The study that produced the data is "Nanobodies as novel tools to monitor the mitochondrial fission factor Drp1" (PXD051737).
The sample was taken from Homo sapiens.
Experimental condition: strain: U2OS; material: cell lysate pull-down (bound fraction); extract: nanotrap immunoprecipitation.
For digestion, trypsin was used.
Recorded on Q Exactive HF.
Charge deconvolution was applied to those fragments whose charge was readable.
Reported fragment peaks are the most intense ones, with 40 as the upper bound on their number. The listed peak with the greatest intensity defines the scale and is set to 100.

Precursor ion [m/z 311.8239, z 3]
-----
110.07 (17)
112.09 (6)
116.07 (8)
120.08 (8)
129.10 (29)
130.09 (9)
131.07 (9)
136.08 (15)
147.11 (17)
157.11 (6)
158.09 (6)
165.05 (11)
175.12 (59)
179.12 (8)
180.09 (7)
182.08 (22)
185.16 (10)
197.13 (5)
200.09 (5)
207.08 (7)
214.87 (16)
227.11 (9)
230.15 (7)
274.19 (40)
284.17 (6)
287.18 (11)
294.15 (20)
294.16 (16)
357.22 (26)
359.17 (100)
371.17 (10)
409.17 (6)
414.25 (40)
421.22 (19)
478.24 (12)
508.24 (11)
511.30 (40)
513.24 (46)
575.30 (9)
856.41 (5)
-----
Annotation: 175.12 [y1 +R], 274.19 [y2 +V], 421.22 [y3 +M[Oxidation]], 478.24 [y4 +G], 575.30 [y5 +P], 359.17 [b3 +SRD], 180.09 [b3++], 513.24 [b5 +PG], 157.11 [y1-H2O], 158.09 [y1-NH3], 357.22 [y3-CH4SO], 414.25 [y4-CH4SO], 511.30 [y5-CH4SO], 227.11 [b2-NH3], 371.17 [b7-H2O++], 112.09 [immonium R-NH3]
Call: SRDPGM[Oxidation]VR - 99%
Modifications: oxidation on M6
Precursor error: +0.1 ppm
Share of listed intensity explained: 61%
Bond coverage: 5 of 7
Source protein: DNA replication licensing factor MCM7 (MCM7, P33993)
Position in protein: 113-120
Organism: Homo sapiens
Measured neutral mass: 932.450 Da
Order not fixed by the main ion series: S1-D3